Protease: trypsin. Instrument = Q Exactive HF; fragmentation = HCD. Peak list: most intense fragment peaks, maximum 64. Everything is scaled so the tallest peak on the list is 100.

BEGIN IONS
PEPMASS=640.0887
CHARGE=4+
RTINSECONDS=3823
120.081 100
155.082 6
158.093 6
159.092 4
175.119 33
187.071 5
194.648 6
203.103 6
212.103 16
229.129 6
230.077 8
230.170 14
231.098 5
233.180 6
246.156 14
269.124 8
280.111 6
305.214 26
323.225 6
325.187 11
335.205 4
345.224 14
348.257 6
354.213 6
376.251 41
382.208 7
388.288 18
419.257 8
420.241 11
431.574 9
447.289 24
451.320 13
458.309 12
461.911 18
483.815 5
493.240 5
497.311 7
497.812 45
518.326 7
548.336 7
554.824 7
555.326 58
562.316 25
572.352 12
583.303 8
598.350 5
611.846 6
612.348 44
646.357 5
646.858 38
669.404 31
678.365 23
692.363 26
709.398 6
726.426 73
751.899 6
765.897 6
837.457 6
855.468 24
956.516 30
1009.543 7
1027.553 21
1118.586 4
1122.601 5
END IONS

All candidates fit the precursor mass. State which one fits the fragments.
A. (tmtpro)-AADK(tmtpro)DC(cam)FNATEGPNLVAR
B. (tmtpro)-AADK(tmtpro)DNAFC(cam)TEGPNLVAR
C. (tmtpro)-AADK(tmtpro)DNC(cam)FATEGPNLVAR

(tmtpro)-AADK(tmtpro)DNC(cam)FATEGPNLVAR, choice C.

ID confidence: secure
Peak identities: 120.081: F immonium | 155.082: internal GP | 158.093: y(1)-17 | 175.119: y(1) | 187.071: internal AD | 203.103: internal TE-28 | 212.103: internal PN | 229.129: y(2)-17 | 230.077: internal DN | 231.098: internal TE | 246.156: y(2) | 269.124: internal GPN | 305.214: tag ion | 325.187: internal PNL | 335.205: y(6)^2 | 345.224: y(3) | 348.257: a(1) | 376.251: b(1) | 382.208: internal GPNL | 447.289: b(2) | 458.309: y(4) | 497.812: b(4)^2 | 548.336: internal DK(tmtpro) | 555.326: b(5)^2 | 562.316: b(3) | 572.352: y(5) | 612.348: b(6)^2 | 669.404: y(6) | 692.363: b(7)^2 | 709.398: y(7)-17 | 726.426: y(7) | 765.897: b(8)^2 | 837.457: y(8)-18 | 855.468: y(8) | 956.516: y(9) | 1009.543: y(10)-18 | 1027.553: y(10)